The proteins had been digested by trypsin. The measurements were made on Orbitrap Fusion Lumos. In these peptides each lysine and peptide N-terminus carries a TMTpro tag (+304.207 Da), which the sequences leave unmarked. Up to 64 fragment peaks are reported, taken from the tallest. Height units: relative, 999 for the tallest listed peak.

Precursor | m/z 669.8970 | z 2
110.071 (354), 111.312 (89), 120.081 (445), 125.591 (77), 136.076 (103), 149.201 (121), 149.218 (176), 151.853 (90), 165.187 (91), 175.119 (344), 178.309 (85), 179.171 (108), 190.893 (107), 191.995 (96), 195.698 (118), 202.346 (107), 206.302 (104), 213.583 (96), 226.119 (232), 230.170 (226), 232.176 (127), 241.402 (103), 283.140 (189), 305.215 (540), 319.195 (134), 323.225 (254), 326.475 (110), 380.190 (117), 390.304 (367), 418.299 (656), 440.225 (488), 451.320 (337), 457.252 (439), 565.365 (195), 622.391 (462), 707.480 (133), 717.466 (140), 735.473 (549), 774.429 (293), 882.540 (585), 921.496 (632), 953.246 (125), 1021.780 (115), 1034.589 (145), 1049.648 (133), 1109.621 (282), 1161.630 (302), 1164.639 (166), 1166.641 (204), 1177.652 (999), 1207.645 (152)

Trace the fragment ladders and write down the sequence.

Neutral mass 1337.779 Da (precursor m/z 669.8970, 2+).

From the C-terminus, the y series, with water plus one proton (19.018) as its origin:
y1 175.119: +156.101 = R
y? 457.252: +282.133 = a stretch of undetermined residues
y? 774.429: +317.177 = a stretch of undetermined residues
y? 921.496: +147.067 = F
Step from the final y ion to the whole peptide (MH+): 417.29 = L/I with the terminal +304.21

Here is the b series, read from the N-terminus and starting from a proton (1.007):
b1 418.299: +417.292 = L/I with the terminal +304.21
b2 565.365: +147.066 = F
b3 622.391: +57.026 = G
b4 735.473: +113.082 = L/I
b5 882.540: +147.067 = F

Partial sequence: LFGLF<282.133>R. Leu and Ile weigh the same, so both are written L.

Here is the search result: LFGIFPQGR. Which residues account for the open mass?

282.133 = PQG (calculated 282.133)
The whole peptide comes to 1337.778 Da, against 1337.779 measured.

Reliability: 0.99
Matched peaks: y1 (175.119); y4 (457.252); y7 (774.429); y8 (921.496); b1 (418.299); b2 (565.365); b3 (622.391); b4 (735.473); b5 (882.540); y4-17 (440.225); b4-18 (717.466); a1 (390.304); a4 (707.480); int(PQ) (226.119); int(PQG) (283.140); imm F (120.081); tag ion (305.215)